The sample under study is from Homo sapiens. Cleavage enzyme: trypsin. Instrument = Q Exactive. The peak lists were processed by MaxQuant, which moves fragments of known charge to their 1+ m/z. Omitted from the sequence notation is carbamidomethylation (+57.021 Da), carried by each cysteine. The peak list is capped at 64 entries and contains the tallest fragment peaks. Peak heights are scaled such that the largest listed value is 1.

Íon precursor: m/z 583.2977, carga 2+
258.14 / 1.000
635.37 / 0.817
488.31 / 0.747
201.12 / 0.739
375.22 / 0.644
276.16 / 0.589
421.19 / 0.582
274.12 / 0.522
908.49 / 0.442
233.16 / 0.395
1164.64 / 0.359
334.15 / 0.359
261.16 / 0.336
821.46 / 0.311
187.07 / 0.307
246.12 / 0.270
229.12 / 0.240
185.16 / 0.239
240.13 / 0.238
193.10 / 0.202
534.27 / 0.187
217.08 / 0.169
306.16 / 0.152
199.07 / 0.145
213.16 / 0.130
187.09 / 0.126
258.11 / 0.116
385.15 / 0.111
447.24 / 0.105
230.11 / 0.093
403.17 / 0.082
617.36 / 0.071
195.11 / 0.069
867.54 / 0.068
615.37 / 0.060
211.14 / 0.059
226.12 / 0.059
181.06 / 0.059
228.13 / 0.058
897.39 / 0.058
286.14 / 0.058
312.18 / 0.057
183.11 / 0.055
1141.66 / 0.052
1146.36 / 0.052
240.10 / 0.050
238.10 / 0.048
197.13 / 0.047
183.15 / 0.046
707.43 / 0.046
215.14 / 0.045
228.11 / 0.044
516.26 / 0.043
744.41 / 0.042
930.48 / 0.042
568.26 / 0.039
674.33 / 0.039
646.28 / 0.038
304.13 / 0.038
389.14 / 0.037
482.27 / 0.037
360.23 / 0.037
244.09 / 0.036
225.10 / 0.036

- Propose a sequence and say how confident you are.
  AGESWFLVEK, 99%

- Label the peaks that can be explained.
  * 230.11 = a3+
* 240.10 = b3-H2O+
* 258.11 = b3+
* 258.14 = y2-H2O+
* 276.16 = y2+
* 360.23 = internal-FLV
* 375.22 = y3+
* 421.19 = internal-SWF
* 447.24 = internal-WFL
* 488.31 = y4+
* 534.27 = internal-SWFL
* 635.37 = y5+
* 821.46 = y6+
* 908.49 = y7+

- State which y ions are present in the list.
  y2, y3, y4, y5, y6 and y7.